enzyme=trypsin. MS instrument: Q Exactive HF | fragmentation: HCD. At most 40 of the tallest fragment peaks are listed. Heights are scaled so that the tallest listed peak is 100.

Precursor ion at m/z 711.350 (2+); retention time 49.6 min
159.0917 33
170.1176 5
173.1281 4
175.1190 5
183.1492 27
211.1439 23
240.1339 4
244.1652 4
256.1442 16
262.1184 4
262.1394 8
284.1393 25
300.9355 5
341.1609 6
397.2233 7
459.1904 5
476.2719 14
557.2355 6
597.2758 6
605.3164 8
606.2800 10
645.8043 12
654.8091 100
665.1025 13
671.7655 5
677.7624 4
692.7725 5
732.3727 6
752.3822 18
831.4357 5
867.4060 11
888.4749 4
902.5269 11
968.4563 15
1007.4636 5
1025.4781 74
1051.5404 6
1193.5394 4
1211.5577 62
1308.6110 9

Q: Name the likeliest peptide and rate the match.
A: LPWGTDFEK[hydroxyisobutyryl]DK
Reliability: 85%
Alternative assignments: anything else, 15%

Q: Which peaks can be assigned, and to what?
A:
* 159.0917 = imm W
* 183.1492 = a2
* 211.1439 = b2
* 256.1442 = int PW-CO
* 262.1394 = y2
* 284.1393 = int PW
* 341.1609 = int PWG
* 397.2233 = b3
* 476.2719 = y3
* 557.2355 = int PWGTD
* 597.2758 = y9-H2O(2+)
* 605.3164 = y4
* 606.2800 = y9(2+)
* 645.8043 = y10-H2O(2+)
* 654.8091 = y10(2+)
* 752.3822 = y5
* 867.4060 = y6
* 968.4563 = y7
* 1007.4636 = y8-H2O
* 1025.4781 = y8
* 1193.5394 = y9-H2O
* 1211.5577 = y9
* 1308.6110 = y10

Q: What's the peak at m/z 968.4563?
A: The peak at m/z 968.4563 belongs to y7, i.e. the last 7 residues (TDFEKDK), charge 1+.

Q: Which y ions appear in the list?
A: y2, y3, y4, y5, y6, y7, y8, y9 and y10.

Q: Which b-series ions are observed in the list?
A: b2 and b3.